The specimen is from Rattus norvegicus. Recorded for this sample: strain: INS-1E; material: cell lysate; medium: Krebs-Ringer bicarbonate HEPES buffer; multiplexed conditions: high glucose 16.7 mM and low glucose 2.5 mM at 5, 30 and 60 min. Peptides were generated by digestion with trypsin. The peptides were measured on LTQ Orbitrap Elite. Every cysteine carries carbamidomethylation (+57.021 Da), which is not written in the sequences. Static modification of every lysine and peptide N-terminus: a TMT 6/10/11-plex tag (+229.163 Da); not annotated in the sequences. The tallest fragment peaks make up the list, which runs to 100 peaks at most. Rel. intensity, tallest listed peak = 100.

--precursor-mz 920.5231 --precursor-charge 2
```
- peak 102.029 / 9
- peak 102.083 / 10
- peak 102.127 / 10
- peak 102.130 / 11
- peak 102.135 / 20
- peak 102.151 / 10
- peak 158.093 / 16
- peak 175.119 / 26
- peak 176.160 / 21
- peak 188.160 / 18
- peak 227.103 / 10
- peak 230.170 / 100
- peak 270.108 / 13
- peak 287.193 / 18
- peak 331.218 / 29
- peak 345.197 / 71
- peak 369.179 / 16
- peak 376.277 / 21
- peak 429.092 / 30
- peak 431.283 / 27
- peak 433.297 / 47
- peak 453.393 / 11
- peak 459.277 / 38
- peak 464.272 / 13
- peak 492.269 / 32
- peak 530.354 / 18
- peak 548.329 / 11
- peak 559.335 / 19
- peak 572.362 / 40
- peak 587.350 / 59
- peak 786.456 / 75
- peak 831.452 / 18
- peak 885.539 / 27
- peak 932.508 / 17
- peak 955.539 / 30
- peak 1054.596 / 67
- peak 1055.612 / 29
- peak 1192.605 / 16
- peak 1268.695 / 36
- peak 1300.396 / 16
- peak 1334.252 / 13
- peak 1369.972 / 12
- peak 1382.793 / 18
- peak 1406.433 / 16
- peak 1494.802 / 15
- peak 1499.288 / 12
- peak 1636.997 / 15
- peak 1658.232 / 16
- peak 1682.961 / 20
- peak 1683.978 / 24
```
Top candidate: TGAIVDVPVGDELLGR
How sure: fairly confident
Other possibilities: -
Modifications: only the fixed ones | Elemental formula: C78[13C]4H139N20[15N]O26 | Precursor mass error: +0.6 ppm | Matched intensity: 46% | Backbone bonds with an ion: 7 of 15 | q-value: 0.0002 | Neutral mass: 1839.032 Da | Residues whose order the peaks leave open: G2-A3, V5-D6, P8-D11, E12-G15
Fragment ions:
  158.093 y1-NH3
  175.119 y1
  230.170 intact tag
  331.218 b1
  369.179 internal PVGD
  431.283 a3
  459.277 b3
  572.362 b4
  587.350 y5
  786.456 b6
  885.539 b7
  955.539 y9
  1054.596 y10
  1268.695 y12